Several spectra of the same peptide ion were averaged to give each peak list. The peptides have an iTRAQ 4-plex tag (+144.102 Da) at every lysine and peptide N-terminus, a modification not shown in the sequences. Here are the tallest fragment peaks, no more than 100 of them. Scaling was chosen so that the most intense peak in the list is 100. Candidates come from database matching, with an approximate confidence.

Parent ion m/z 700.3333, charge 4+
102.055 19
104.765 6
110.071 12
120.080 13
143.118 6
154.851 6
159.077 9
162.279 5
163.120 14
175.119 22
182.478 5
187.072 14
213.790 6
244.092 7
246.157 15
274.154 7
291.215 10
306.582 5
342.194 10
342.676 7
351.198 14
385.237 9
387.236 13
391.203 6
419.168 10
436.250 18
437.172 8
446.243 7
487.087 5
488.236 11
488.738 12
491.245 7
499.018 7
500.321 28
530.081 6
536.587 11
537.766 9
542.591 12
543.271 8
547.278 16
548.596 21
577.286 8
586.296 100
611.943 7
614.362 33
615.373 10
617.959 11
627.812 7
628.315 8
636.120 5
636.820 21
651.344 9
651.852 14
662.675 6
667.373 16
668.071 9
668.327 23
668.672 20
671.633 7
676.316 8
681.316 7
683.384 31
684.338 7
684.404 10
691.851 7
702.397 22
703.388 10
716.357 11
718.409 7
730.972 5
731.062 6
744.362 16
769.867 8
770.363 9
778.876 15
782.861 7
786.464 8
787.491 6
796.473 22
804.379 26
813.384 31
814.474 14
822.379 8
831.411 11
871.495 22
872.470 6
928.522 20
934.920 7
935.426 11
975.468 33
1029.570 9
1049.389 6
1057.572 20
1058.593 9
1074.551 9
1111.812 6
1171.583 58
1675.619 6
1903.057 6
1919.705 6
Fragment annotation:
- 102.055: immonium E
- 110.071: immonium H
- 120.080: immonium F
- 159.077: int. GT
- 175.119: y1
- 187.072: int. GE
- 244.092: int. GGE
- 246.157: y2
- 274.154: b1
- 342.676: y6++
- 387.236: b2
- 391.203: y11+++
- 446.243: y4
- 488.236: y9++
- 488.738: y9++ iso1
- 500.321: b3
- 537.766: y10++
- 547.278: y5
- 577.286: y11-H2O++
- 586.296: y11++
- 614.362: b4
- 615.373: b4 iso1
- 627.812: y12-H2O++
- 628.315: y12-NH3++
- 636.820: y12++
- 683.384: b5-H2O
- 684.338: y6
- 744.362: y15++
- 778.876: y16-H3PO4++
- 796.473: b6-H2O
- 813.384: y7-H2O
- 814.474: b6
- 822.379: y17-H3PO4++
- 831.411: y7
- 871.495: b7
- 928.522: b8
- 975.468: y9
- 1029.570: a9
- 1057.572: b9
- 1058.593: b9 iso1
- 1074.551: y10
- 1171.583: y11
First choice: ELLNSLGGESS(+79.97)GGTTPVGSFHTEAAR
Assignment confidence: favoured
Could also be: ELLNSLGGES(+79.97)SGGTTPVGSFHTEAAR (outside chance); ELLNSLGGESSGGTT(+79.97)PVGSFHTEAAR (outside chance)
The site of the modification is ambiguous.

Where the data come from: Sample origin: Mus musculus. Fragmentation used: HCD.